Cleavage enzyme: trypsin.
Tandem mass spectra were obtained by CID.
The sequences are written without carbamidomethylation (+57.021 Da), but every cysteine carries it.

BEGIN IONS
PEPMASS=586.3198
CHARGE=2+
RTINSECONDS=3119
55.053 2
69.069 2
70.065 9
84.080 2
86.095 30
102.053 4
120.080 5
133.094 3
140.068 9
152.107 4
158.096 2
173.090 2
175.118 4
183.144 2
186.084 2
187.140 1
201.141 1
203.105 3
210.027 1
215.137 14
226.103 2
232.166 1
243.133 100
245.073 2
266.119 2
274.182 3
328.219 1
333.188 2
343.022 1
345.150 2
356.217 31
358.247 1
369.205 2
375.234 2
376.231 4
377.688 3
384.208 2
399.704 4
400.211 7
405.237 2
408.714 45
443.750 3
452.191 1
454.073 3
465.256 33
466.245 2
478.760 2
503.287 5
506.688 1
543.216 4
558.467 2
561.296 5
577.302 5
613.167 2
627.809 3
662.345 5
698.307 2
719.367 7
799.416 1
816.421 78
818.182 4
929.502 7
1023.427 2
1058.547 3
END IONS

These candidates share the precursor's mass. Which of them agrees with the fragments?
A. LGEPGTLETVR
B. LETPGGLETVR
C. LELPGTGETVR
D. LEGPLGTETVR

Chosen: C (LELPGTGETVR). A count of matched b and y ions gives 4 for A, 7 for B, 12 for C and 8 for D.

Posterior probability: 99%
Interpreted peaks: 243.133: b2 | 816.421: y8 | 408.714: y8(2+) | 465.256: y9(2+) | 356.217: b3 | 86.095: Imm-L/I | 215.137: a2 | 70.065: Imm-P | 929.502: y9 | 719.367: y7 | 561.296: y5 | 662.345: y6 | 175.118: y1 | 399.704: y8-H2O(2+) | 1058.547: y10 | 375.234: y3 | 328.219: a3